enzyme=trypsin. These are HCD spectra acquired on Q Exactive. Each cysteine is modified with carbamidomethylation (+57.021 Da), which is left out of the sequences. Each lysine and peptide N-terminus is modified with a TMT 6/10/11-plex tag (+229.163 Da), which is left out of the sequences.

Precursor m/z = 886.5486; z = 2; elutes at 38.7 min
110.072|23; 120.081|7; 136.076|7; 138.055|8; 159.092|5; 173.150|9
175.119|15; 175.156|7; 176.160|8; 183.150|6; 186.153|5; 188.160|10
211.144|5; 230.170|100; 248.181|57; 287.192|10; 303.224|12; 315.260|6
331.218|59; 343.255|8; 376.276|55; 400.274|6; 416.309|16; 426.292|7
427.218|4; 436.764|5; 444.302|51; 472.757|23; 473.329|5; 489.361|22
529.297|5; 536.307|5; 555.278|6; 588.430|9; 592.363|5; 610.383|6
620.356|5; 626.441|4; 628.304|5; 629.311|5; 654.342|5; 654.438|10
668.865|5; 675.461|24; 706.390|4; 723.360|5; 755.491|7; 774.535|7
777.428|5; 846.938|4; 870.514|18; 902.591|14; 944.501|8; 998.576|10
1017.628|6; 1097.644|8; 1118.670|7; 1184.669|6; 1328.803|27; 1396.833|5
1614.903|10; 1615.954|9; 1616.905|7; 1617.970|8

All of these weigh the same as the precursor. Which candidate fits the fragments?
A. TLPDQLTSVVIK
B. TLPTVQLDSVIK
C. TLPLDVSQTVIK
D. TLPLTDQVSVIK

D, namely TLPLTDQVSVIK.

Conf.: confident
What each peak is: {"376.276": "y1", "489.361": "y2", "588.430": "y3", "675.461": "y4", "774.535": "y5", "902.591": "y6", "1017.628": "y7", "1118.670": "y8", "1328.803": "y10", "331.218": "b1", "444.302": "b2", "654.438": "b4", "755.491": "b5", "870.514": "b6", "998.576": "b7", "1097.644": "b8", "1184.669": "b9", "1396.833": "b11", "426.292": "b2-H2O", "303.224": "a1", "416.309": "a2", "626.441": "a4", "183.150": "int(LP-CO)", "211.144": "int(LP)", "427.218": "int(PLTD)", "555.278": "int(PLTDQ)", "230.170": "intact tag"}